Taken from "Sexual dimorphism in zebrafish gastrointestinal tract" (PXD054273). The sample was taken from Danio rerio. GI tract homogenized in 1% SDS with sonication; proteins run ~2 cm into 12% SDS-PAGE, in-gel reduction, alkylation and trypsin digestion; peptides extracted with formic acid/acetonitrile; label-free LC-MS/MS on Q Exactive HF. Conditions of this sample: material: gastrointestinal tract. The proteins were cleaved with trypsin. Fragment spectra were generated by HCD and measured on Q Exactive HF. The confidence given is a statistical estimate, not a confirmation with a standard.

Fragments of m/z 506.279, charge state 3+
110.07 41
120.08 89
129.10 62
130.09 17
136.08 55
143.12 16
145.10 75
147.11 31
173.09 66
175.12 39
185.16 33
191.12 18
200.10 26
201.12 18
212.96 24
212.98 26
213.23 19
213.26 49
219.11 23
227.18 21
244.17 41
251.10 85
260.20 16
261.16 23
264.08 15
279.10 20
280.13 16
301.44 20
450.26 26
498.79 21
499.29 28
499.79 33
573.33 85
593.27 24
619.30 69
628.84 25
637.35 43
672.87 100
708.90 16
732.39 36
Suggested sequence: TAAQFVLATGERPR, probability 90%
Modified residues: none
Calculated mass: 1515.8158 Da
Share of listed intensity explained: 39%
Cleavages seen: 6 of 13
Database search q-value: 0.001
Neutral mass: 1515.815 Da
Peptide ends: one end was not made by the enzyme
Annotated peaks: y(1) 175.12; y(8)^2 450.26; y(9)^2 499.79; y(10)^2 573.33; y(11)^2 637.35; y(12)^2 672.87; b(2) 173.09; y(11)-NH3^2 628.84; a(2) 145.10; F immonium 120.08